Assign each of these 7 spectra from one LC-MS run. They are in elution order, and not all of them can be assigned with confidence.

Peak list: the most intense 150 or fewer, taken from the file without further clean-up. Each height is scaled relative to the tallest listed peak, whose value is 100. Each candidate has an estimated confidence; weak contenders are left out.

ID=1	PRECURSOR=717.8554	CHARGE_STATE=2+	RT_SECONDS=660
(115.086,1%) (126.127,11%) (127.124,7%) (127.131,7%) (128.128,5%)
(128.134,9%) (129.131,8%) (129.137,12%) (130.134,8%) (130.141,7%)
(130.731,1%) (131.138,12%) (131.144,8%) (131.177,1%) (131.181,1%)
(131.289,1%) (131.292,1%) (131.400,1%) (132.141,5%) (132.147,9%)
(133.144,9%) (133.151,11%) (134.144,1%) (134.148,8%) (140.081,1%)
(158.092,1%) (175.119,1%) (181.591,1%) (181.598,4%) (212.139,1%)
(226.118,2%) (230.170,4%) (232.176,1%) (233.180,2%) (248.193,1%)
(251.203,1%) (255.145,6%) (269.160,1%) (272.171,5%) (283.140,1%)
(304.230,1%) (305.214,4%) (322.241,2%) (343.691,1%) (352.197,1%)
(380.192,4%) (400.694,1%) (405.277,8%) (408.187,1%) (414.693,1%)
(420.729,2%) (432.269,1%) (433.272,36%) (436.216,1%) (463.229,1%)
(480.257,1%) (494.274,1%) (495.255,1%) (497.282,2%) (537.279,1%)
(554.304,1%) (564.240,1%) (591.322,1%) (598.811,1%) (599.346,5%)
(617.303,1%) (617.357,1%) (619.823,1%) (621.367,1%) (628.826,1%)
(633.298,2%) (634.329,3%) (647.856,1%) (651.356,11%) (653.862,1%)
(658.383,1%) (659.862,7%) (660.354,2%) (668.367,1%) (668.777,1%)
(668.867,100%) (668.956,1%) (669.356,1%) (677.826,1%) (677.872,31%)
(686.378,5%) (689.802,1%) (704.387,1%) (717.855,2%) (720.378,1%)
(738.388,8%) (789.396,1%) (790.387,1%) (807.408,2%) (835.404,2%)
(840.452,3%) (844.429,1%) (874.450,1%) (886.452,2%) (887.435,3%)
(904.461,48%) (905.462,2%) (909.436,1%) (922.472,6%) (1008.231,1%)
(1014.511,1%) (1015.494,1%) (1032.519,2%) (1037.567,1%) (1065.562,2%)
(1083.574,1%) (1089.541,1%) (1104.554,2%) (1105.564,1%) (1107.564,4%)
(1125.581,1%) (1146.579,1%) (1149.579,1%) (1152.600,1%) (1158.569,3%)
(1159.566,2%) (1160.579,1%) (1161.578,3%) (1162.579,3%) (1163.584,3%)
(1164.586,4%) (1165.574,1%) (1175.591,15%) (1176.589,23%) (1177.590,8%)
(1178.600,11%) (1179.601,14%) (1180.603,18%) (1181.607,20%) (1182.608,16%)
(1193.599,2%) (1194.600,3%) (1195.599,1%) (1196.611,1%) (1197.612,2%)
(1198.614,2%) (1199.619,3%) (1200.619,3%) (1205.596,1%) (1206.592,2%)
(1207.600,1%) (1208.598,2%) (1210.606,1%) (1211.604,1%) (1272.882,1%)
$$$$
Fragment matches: y1 +R 175.119, y2 +P 272.171, y4 +PQ 497.282, y5 +G 554.304, y6 +P 651.356, y7 +S 738.388, b1 +(tmtpro)-Q 433.272, y1-NH3 158.092, y2-NH3 255.145, y4-NH3 480.257, y5-NH3 537.279, y6-NH3 634.329, y7-H2O 720.378, y8-H3PO4 807.408, y9-H3PO4 904.461, b3-H3PO4 599.346, b4-H3PO4 686.378, b6-H3PO4 840.452, b8-H3PO4 1065.562, a1 405.277, parent-H3PO4++ 668.867, parent++ 717.855, int. PQ 226.118, int. GPQ 283.140, int. PGPQ 380.192, whole tag 305.214, reporter 126.127, reporter 127.124, reporter 127.131, reporter 128.128, reporter 128.134, reporter 129.131, reporter 129.137, reporter 130.134, reporter 130.141, reporter 131.138, reporter 131.144, reporter 132.141, reporter 132.147, reporter 133.144, reporter 133.151, reporter 134.144, reporter 134.148, y9-H3PO4 M+1 905.462
Hits:
- (tmtpro)-QPS(ph)SPGPQPR (98%)
From protein: Alpha-1-syntrophin (Snta1, Q61234); Precursor neutral mass: 1433.696 Da

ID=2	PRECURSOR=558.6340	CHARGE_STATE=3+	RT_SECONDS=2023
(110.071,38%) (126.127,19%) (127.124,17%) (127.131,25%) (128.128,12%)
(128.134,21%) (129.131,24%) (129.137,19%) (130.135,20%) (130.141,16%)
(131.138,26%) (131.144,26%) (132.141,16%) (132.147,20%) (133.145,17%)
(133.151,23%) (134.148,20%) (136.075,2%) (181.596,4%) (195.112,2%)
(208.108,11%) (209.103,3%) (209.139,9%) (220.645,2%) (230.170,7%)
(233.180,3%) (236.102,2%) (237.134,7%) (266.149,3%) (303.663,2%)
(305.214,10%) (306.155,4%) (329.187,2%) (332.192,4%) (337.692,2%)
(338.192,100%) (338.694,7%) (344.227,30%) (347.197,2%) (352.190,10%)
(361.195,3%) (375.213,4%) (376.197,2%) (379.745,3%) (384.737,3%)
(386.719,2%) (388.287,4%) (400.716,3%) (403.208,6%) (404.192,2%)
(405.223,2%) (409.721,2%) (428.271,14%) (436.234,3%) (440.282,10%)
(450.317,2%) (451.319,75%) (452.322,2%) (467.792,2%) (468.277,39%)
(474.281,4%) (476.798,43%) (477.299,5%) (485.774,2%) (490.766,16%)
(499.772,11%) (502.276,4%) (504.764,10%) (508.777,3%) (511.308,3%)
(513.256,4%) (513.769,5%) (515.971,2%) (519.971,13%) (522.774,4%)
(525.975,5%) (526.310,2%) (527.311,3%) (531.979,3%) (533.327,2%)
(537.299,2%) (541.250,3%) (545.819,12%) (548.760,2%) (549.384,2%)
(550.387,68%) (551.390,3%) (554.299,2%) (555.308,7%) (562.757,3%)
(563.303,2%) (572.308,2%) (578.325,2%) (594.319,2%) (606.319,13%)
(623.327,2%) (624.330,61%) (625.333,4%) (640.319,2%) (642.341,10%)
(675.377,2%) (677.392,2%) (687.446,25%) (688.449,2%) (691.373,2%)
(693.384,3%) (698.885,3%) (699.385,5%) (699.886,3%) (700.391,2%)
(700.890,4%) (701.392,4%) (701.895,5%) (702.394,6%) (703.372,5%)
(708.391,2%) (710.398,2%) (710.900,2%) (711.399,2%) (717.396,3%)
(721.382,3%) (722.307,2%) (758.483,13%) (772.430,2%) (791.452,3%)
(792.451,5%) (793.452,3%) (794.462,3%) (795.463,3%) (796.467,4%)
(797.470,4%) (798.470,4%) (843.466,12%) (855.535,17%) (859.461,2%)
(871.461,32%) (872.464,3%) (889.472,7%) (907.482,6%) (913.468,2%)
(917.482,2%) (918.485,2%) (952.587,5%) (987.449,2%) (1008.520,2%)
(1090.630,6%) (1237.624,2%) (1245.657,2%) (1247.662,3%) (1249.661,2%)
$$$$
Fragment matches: y1 +K(tmtpro) 451.319, y2 +V 550.387, y3 +H 687.446, y3++ 344.227, y4 +A 758.483, y4++ 379.745, y5 +P 855.535, y5++ 428.271, y6 +P 952.587, y6++ 476.798, b1 +(tmtpro)-Y 468.277, b2 +S 555.308, b3 +S(ph) 722.307, b6 +PPA 987.449, b7++ +H 562.757, y7-H3PO4++ 511.308, b2-H2O 537.299, b3-H3PO4 624.330, b4-H3PO4 721.382, b6-H3PO4 889.472, b7-H3PO4++ 513.769, b8-H3PO4++ 563.303, a1 440.282, a2 527.311, parent-H3PO4+++ 525.975, int. PP 195.112, int. AH 209.103, int. HV-CO 209.139, int. HV 237.134, int. PPA 266.149, int. PAH 306.155, int. PPAH 403.208, int. PAHV 405.223, int. PPAHV 502.276, imm. H 110.071, imm. Y 136.075, whole tag 305.214, reporter 126.127, reporter 127.124, reporter 127.131, reporter 128.128, reporter 128.134, reporter 129.131, reporter 129.137, reporter 130.135, reporter 130.141, reporter 131.138, reporter 131.144, reporter 132.141, reporter 132.147, reporter 133.145, reporter 133.151, reporter 134.148, y1 M+1 452.322, y6++ M+1 477.299, parent-H3PO4+++ M+1 526.310, y2 M+1 551.390, b3-H3PO4 M+1 625.333, y3 M+1 688.449
Hits:
- (tmtpro)-YSS(ph)PPAHVK(tmtpro) (99%)
From protein: Titin (Ttn, A2ASS6); Precursor neutral mass: 1672.880 Da

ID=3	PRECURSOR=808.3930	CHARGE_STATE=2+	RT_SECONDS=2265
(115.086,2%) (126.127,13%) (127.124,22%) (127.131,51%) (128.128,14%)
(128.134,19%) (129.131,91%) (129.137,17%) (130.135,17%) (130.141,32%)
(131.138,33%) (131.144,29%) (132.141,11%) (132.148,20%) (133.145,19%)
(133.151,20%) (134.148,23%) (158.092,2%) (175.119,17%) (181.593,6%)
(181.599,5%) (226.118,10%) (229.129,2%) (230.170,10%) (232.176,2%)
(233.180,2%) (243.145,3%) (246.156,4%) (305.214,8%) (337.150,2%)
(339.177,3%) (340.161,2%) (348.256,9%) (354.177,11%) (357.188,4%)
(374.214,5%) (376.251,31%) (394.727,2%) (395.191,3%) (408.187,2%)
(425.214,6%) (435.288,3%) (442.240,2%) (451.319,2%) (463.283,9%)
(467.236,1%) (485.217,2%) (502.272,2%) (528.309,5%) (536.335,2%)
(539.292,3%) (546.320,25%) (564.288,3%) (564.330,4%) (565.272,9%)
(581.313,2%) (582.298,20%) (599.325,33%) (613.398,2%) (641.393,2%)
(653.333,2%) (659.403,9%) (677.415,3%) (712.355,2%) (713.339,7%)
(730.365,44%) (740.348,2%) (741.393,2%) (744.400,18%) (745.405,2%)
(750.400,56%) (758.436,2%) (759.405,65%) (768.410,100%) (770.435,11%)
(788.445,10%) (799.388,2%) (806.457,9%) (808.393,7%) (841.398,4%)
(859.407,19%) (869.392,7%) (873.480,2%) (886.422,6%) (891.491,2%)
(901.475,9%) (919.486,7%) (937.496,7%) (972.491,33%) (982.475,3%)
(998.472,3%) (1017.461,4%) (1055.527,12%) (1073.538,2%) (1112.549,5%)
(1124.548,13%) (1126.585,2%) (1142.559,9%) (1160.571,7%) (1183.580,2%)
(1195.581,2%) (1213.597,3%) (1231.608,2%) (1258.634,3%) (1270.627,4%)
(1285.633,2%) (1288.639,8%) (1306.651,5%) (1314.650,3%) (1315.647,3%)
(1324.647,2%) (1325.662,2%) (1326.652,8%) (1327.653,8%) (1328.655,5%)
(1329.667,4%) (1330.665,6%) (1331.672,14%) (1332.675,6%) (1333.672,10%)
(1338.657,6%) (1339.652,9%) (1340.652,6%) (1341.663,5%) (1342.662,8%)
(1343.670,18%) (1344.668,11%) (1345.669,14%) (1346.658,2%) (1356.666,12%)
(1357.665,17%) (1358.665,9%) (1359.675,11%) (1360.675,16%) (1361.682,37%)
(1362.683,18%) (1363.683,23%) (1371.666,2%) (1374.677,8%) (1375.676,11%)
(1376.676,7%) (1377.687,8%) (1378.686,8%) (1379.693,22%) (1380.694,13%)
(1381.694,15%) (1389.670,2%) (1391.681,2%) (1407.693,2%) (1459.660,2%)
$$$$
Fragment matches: y1 +R 175.119, y2 +A 246.156, y3 +Q 374.214, y4 +Q 502.272, y5 +P 599.325, y6 +M 730.365, y7 +E 859.407, y8 +I 972.491, b1 +(tmtpro)-A 376.251, b2 +S 463.283, b5 +T(ph)IE 886.422, b6 +M 1017.461, y1-NH3 158.092, y2-NH3 229.129, y3-NH3 357.188, y5-NH3 582.298, y6-NH3 713.339, y7-H2O 841.398, y9-H3PO4 1055.527, y10-H3PO4 1142.559, b3-H3PO4 546.320, b4-H3PO4 659.403, b5-H3PO4 788.445, b6-H3PO4 919.486, a1 348.256, a2 435.288, parent-H3PO4++ 759.405, parent-H2O++ 799.388, parent++ 808.393, int. PQQ 354.177, int. PQQA 425.214, int. MPQQ 485.217, whole tag 305.214, reporter 126.127, reporter 127.124, reporter 127.131, reporter 128.128, reporter 128.134, reporter 129.131, reporter 129.137, reporter 130.135, reporter 130.141, reporter 131.138, reporter 131.144, reporter 132.141, reporter 132.148, reporter 133.145, reporter 133.151, reporter 134.148
Hits:
- (tmtpro)-AST(ph)IEMPQQAR (95%)
From protein: Phospholamban (Pln, P61014); Precursor neutral mass: 1614.771 Da

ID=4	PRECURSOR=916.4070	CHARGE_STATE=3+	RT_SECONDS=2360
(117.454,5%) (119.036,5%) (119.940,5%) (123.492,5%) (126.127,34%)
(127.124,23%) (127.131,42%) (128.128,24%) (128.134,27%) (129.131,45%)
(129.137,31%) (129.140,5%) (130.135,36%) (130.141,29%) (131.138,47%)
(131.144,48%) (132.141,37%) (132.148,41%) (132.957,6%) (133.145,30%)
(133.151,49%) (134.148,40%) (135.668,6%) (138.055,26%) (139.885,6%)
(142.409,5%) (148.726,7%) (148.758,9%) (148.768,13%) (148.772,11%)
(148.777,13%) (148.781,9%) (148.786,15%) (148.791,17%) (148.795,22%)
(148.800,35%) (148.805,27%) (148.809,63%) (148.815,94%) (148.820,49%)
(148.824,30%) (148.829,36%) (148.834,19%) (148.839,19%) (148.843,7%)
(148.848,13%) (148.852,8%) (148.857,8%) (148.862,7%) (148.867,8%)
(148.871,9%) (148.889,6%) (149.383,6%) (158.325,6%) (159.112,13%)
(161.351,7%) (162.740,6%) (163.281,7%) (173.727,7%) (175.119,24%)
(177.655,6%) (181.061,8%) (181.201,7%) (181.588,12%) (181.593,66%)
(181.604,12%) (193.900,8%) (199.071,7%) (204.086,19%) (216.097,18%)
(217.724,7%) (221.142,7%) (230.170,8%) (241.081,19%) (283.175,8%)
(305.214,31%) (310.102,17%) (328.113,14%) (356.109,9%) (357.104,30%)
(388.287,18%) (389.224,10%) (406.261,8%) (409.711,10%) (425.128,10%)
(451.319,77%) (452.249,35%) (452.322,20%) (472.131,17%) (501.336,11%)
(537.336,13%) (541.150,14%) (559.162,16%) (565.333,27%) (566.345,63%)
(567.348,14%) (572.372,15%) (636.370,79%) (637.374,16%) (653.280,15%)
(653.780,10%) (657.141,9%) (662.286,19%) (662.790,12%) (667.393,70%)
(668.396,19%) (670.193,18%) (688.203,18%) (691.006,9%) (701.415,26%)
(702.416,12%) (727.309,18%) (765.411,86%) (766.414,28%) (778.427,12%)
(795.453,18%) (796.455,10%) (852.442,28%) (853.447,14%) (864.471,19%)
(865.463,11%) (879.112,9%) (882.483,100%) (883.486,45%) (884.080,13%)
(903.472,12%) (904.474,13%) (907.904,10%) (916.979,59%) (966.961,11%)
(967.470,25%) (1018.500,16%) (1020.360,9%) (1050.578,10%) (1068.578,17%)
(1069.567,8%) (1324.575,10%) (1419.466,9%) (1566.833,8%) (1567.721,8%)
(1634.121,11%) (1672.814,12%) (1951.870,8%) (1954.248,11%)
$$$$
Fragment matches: y1 +K(tmtpro) 451.319, y2 +D 566.345, y3 +T 667.393, y4 +Q 795.453, y5 +S 882.483, y7 +SV 1068.578, b1 +(tmtpro)-M(ox) 452.249, b2 +L 565.333, b3 +A 636.370, b4 +E 765.411, b5 +S 852.442, b6 +D 967.470, y4-NH3 778.427, y4-H2O++ 389.224, y5-H2O 864.471, y5-NH3 865.463, y7-H2O 1050.578, b2-CH4SO 501.336, b3-CH4SO 572.372, b4-CH4SO 701.415, b6-CH4SO 903.472, b7-CH4SO 1018.500, a2 537.336, whole tag 305.214, reporter 126.127, reporter 127.124, reporter 127.131, reporter 128.128, reporter 128.134, reporter 129.131, reporter 129.137, reporter 129.140, reporter 130.135, reporter 130.141, reporter 131.138, reporter 131.144, reporter 132.141, reporter 132.148, reporter 133.145, reporter 133.151, reporter 134.148, y1 M+1 452.322, y2 M+1 567.348, b3 M+1 637.374, y3 M+1 668.396, b4-CH4SO M+1 702.416, b4 M+1 766.414, y4 M+1 796.455, b5 M+1 853.447, y5 M+1 883.486, b6-CH4SO M+1 904.474
Hits:
- (tmtpro)-M(ox)LAESDDS(ph)GDEESVSQTDK(tmtpro) (98%)
From protein: Oxysterol-binding protein 1 (Osbp, Q3B7Z2); Precursor neutral mass: 2746.199 Da

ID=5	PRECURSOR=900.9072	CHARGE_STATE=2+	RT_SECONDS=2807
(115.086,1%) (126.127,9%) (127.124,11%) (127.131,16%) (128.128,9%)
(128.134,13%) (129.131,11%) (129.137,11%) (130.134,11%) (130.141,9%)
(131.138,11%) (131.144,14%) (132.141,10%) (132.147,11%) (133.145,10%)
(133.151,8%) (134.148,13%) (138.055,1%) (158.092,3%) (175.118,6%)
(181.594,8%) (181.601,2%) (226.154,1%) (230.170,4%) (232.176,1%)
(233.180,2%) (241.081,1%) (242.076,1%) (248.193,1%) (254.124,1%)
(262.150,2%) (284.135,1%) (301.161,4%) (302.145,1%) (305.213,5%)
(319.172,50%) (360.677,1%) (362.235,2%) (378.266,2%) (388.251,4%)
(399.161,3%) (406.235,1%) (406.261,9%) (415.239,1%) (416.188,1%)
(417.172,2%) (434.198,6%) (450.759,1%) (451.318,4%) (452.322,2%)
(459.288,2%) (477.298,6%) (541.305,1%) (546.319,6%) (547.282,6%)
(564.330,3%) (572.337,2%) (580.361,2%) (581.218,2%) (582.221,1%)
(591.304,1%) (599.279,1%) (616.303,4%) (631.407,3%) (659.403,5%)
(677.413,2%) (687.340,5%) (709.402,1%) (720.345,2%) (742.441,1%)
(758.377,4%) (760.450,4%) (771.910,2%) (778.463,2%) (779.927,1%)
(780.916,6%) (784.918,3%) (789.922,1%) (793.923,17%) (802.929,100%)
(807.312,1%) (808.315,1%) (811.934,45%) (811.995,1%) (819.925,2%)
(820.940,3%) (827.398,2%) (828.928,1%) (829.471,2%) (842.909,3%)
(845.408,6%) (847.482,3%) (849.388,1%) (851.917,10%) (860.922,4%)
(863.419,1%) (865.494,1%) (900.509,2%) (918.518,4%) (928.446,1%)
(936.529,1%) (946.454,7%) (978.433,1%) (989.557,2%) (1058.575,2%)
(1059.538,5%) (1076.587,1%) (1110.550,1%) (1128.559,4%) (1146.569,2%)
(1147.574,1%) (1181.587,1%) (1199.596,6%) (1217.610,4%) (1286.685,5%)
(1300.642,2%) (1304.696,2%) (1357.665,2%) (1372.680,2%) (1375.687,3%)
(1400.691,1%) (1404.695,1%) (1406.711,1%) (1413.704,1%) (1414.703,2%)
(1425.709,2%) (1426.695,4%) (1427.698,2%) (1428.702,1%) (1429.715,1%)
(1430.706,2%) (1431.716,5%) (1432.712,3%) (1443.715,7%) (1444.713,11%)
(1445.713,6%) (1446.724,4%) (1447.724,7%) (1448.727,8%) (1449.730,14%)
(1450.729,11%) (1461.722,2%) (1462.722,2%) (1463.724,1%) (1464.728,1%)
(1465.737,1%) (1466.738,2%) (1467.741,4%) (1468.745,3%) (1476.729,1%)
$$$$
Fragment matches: y1 +R 175.118, y2 +S 262.150, y3 +G 319.172, y4 +D 434.198, y5 +I 547.282, b1 +(tmtpro)-T 406.261, b2 +A 477.298, y1-NH3 158.092, y3-H2O 301.161, y3-NH3 302.145, y4-H2O 416.188, y4-NH3 417.172, y7-H3PO4 687.340, y8-H3PO4 758.377, y9-H3PO4 845.408, y10-H3PO4 946.454, y11-H3PO4 1059.538, b2-H2O 459.288, b3-H3PO4 546.319, b4-H3PO4 659.403, b5-H3PO4 760.450, b6-H3PO4 847.482, b7-H3PO4 918.518, b8-H3PO4 989.557, a1 378.266, a3 616.303, parent-H3PO4++ 851.917, whole tag 305.213, reporter 126.127, reporter 127.124, reporter 127.131, reporter 128.128, reporter 128.134, reporter 129.131, reporter 129.137, reporter 130.134, reporter 130.141, reporter 131.138, reporter 131.144, reporter 132.141, reporter 132.147, reporter 133.145, reporter 133.151, reporter 134.148
Hits:
- (tmtpro)-TAS(ph)LTSAAS(ph)IDGSR (75%)
- (tmtpro)-T(ph)ASLTSAAS(ph)IDGSR (20%)
The doubt is over which residue is modified.
From protein: Protein NDRG2 (Ndrg2, Q9QYG0); Precursor neutral mass: 1799.800 Da

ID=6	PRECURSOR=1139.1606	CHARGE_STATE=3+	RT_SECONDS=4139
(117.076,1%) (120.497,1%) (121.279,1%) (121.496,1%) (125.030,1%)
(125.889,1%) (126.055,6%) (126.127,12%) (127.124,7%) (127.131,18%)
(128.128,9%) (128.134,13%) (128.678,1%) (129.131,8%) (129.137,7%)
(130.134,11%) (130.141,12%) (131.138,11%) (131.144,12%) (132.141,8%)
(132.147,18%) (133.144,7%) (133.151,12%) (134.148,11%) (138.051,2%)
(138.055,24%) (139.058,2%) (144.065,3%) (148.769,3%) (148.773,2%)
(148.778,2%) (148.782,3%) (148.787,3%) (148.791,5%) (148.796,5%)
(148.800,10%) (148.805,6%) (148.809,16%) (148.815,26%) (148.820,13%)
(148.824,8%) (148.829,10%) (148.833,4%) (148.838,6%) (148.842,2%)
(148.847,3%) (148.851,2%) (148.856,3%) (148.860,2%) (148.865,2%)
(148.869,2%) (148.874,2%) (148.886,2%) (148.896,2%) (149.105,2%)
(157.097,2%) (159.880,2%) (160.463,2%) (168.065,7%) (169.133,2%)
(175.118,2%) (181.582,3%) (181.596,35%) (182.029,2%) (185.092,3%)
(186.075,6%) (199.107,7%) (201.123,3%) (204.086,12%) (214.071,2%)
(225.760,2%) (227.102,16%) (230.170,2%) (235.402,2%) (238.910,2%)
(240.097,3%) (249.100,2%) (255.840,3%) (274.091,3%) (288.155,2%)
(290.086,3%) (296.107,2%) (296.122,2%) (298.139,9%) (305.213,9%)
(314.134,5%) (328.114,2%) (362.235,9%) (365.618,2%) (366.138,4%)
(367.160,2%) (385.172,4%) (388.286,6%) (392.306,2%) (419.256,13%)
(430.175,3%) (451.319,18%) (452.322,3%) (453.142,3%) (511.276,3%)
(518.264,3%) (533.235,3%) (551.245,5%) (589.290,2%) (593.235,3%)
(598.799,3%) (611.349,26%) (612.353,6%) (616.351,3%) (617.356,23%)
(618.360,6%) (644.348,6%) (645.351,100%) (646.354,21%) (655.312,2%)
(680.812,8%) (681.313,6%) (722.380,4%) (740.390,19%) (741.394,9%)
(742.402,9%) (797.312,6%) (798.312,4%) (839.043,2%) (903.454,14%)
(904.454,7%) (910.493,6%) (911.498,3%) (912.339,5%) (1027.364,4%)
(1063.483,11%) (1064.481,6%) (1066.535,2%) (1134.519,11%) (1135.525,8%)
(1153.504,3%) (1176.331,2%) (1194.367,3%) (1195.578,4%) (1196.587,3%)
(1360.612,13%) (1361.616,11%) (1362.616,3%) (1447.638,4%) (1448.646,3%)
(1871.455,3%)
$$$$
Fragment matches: y1 +K(tmtpro) 451.319, y2 +C(cam) 611.349, y3 +E 740.390, y4 +Y 903.454, y5 +C(cam) 1063.483, y6 +A 1134.519, y8 +PE 1360.612, y8++ 680.812, y9 +S 1447.638, b1 +(tmtpro)-G 362.235, b2 +G 419.256, b4 +PE 645.351, b7 +PPA 910.493, y3-H2O 722.380, b10-H3PO4 1195.578, a4 617.356, int. SLS 288.155, int. SPE-H2O 296.122, int. PEA 298.139, int. SPE 314.134, int. SPEA 385.172, int. C(cam)YE 453.142, whole tag 305.213, reporter 126.127, reporter 127.124, reporter 127.131, reporter 128.128, reporter 128.134, reporter 129.131, reporter 129.137, reporter 130.134, reporter 130.141, reporter 131.138, reporter 131.144, reporter 132.141, reporter 132.147, reporter 133.144, reporter 133.151, reporter 134.148, y1 M+1 452.322, y2 M+1 612.353, a4 M+1 618.360, b4 M+1 646.354, y8++ M+1 681.313, y3 M+1 741.394, y3 M+2 742.402, y4 M+1 904.454, b7 M+1 911.498, y5 M+1 1064.481, y6 M+1 1135.525, b10-H3PO4 M+1 1196.587, y8 M+1 1361.616, y8 M+2 1362.616, y9 M+1 1448.646
Hits:
- (tmtpro)-GGPEPPASS(ph)EMDDNSLSPEAC(cam)YEC(cam)K(tmtpro) (40%)
- (tmtpro)-GGPEPPAS(ph)SEMDDNSLSPEAC(cam)YEC(cam)K(tmtpro) (35%)
- (tmtpro)-GGPEPPASSEMDDNS(ph)LSPEAC(cam)YEC(cam)K(tmtpro) (15%)
- (tmtpro)-GGPEPPASSEMDDNSLS(ph)PEAC(cam)YEC(cam)K(tmtpro) (5%)
The doubt is over which residue is modified.
From protein: Fibrillin-1 (Fbn1, Q61554); Precursor neutral mass: 3414.460 Da

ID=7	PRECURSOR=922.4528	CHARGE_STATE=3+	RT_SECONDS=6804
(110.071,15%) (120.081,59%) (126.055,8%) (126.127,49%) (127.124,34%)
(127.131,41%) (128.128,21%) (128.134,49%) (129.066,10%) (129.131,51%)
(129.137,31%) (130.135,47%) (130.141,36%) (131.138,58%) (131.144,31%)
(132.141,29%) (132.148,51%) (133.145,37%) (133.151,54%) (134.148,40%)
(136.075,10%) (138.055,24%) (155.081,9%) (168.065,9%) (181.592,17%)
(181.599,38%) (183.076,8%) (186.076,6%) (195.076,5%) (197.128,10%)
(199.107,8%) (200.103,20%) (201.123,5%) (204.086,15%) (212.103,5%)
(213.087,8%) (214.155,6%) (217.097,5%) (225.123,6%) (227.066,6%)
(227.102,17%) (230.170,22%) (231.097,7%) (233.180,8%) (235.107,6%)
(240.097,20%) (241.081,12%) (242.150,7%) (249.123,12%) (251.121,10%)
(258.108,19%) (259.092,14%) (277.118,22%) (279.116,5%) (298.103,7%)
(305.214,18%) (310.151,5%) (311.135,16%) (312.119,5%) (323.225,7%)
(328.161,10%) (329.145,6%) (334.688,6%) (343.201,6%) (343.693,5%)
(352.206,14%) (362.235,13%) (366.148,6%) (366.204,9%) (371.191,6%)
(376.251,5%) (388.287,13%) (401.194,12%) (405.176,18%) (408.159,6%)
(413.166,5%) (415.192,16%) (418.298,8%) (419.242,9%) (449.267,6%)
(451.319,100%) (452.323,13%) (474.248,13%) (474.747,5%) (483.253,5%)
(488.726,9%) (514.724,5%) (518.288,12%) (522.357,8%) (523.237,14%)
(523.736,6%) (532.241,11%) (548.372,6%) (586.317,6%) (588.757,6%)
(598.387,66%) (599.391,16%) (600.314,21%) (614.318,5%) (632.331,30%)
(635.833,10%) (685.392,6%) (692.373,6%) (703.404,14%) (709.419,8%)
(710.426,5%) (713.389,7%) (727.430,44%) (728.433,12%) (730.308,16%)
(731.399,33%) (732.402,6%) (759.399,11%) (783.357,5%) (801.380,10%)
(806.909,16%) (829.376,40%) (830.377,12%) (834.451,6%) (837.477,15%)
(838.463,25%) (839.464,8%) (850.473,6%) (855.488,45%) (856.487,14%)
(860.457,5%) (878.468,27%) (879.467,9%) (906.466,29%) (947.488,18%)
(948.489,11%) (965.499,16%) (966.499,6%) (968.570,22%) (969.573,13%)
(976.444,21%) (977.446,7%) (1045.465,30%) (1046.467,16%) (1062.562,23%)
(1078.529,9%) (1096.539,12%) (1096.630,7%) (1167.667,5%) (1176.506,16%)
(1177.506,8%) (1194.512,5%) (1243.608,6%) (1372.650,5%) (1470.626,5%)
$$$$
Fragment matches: y1 +K(tmtpro) 451.319, y2 +F 598.387, y3 +E 727.430, y4 +Q 855.488, y5 +I 968.570, y6 +Q 1096.630, y7 +A 1167.667, b1 +(tmtpro)-G 362.235, b2 +S 449.267, b4 +S(ph)N 730.308, b5 +V 829.376, b6 +F 976.444, b8 +SM 1194.512, b10 +FE 1470.626, y3-H2O 709.419, y4-H2O 837.477, y4-NH3 838.463, y4-H2O++ 419.242, b3-H3PO4 518.288, b4-H3PO4 632.331, b5-H3PO4 731.399, b6-H3PO4 878.468, b7-H3PO4 965.499, b7-H2O 1045.465, b8-H3PO4 1096.539, b8-H2O 1176.506, b9-H3PO4 1243.608, b10-H3PO4 1372.650, a5 801.380, int. QA 200.103, int. QI-CO 214.155, int. FS-H2O 217.097, int. FS 235.107, int. EQ-H2O 240.097, int. QI 242.150, int. FE-CO 249.123, int. MF-CO 251.121, int. EQ 258.108, int. FE 277.118, int. MF 279.116, int. EQA-H2O 311.135, int. QAQ 328.161, int. EQA 329.145, int. FSM 366.148, int. IQE 371.191, int. FEQ 405.176, int. MFE 408.159, imm. F 120.081, whole tag 305.214, reporter 126.127, reporter 127.124, reporter 127.131, reporter 128.128, reporter 128.134, reporter 129.131, reporter 129.137, reporter 130.135, reporter 130.141, reporter 131.138, reporter 131.144, reporter 132.141, reporter 132.148, reporter 133.145, reporter 133.151, reporter 134.148, y1 M+1 452.323, y2 M+1 599.391, y3-H2O M+1 710.426, y3 M+1 728.433, b5-H3PO4 M+1 732.402, b5 M+1 830.377, y4-NH3 M+1 839.464, y4 M+1 856.487, b6-H3PO4 M+1 879.467, b7-H3PO4 M+1 966.499, y5 M+1 969.573, b6 M+1 977.446, b7-H2O M+1 1046.467, b8-H2O M+1 1177.506
Hits:
- (tmtpro)-GSS(ph)NVFSMFEQAQIQEFK(tmtpro) (95%)
From protein: Myosin regulatory light chain 2, atrial isoform (Myl7, Q9QVP4); Precursor neutral mass: 2764.337 Da

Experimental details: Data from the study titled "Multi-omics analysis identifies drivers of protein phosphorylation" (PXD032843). Source species: Mus musculus. Urea lysis, reduction/alkylation, Lys-C/trypsin digestion, TMT16plex (heart, kidney) or TMT11plex (liver) labelling with pooled reference channel, Fe-NTA phosphopeptide enrichment; nanoLC on Orbitrap Eclipse/Lumos, SPS-MS3, FAIMS. Experimental condition: strain: Collaborative Cross strains (mixed in multiplex); material: heart; treatment: fasted 6 hours; extract: Fe-NTA phosphopeptide enrichment; multiplexed samples: male and female mice of 58 Collaborative Cross strains plus pooled reference. Enzyme: trypsin. Fragmentation by HCD.